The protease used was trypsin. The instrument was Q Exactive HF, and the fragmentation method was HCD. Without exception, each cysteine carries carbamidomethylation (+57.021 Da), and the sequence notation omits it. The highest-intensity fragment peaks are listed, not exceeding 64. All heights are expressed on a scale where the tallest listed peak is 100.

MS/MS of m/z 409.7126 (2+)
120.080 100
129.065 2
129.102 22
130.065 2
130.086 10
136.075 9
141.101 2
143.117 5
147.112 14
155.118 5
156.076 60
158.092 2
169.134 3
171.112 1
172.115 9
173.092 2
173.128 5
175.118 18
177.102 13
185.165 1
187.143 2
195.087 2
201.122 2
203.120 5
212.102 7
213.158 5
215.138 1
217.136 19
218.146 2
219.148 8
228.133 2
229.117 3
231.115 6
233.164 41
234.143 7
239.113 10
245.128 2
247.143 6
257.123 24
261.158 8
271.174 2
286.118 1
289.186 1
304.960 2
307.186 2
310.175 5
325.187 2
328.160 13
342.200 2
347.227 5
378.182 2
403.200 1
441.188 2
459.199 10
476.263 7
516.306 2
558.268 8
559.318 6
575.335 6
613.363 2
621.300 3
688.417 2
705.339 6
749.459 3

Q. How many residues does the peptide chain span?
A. Length: 7 residues.

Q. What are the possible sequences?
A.
1) IFVMATH, confident, 99%

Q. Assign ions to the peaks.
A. 120.08 is F immonium; 156.08 is y1; 173.09 is int(AT); 203.12 is int(VM-CO); 219.15 is int(FV-CO); 231.12 is int(VM); 233.16 is a2; 239.11 is y2-H2O; 247.14 is int(FV); 257.12 is y2; 261.16 is b2; 328.16 is y3; 378.18 is int(FVM); 403.20 is int(VMAT); 441.19 is y4-H2O; 459.20 is y4; 558.27 is y5; 705.34 is y6

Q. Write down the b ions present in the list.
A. b2.

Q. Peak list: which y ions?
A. y1, y2, y3, y4, y5 and y6.